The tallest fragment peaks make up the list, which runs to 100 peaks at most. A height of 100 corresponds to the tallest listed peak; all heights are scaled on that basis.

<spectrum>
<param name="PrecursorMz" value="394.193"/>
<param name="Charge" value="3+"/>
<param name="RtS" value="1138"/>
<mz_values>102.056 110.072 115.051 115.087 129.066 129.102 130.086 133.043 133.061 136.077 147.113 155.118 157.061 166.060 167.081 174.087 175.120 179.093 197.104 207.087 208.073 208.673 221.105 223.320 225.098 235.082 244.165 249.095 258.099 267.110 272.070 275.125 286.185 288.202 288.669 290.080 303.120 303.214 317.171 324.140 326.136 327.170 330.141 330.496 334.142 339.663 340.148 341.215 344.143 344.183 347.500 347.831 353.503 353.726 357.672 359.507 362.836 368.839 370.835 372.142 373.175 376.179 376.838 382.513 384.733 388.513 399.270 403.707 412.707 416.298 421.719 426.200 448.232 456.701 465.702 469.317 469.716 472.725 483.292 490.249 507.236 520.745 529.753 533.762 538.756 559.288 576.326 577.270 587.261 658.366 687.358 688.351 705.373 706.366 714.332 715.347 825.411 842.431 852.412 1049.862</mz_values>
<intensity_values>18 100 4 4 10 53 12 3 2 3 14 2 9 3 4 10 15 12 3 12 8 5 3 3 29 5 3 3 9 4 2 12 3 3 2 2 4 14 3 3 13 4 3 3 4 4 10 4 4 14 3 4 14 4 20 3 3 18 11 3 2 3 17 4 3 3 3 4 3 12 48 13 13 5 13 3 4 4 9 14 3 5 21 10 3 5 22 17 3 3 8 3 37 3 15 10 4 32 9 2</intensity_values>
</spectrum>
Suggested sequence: NSHHEC[Carbamidomethyl]IRK
Confidence in the match: firm
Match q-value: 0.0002; Source protein: Ankycorbin (RAI14, Q9P0K7); Position in protein: 96-104; Protein's organism: Homo sapiens; Precursor neutral mass: 1179.557 Da; Order taken from the database: none
Ions assigned: {"110.072": "imm(H)", "129.102": "y1-H2O", "421.719": "y6++", "705.373": "y5", "842.431": "y6", "576.326": "y4", "102.056": "imm(E)", "344.183": "y5-H2O++", "147.113": "y1", "490.249": "y7++", "303.214": "y2", "130.086": "y1-NH3", "416.298": "y3", "174.087": "a2", "533.762": "y8++", "687.358": "y5-H2O", "327.170": "y7+++", "825.411": "y6-NH3", "286.185": "y2-NH3", "133.043": "imm(C(cam))", "688.351": "y5-NH3", "399.270": "y3-NH3", "288.669": "y4++"}

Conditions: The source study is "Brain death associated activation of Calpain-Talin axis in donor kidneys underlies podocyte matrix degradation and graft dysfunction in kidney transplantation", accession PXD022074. The origin of the sample is Homo sapiens. The sample: run type: fraction series; material: kidney cortex biopsy, pooled; fraction: gel slice 07. Peptides were produced with trypsin as the protease. The mass spectrometer was Q Exactive HF.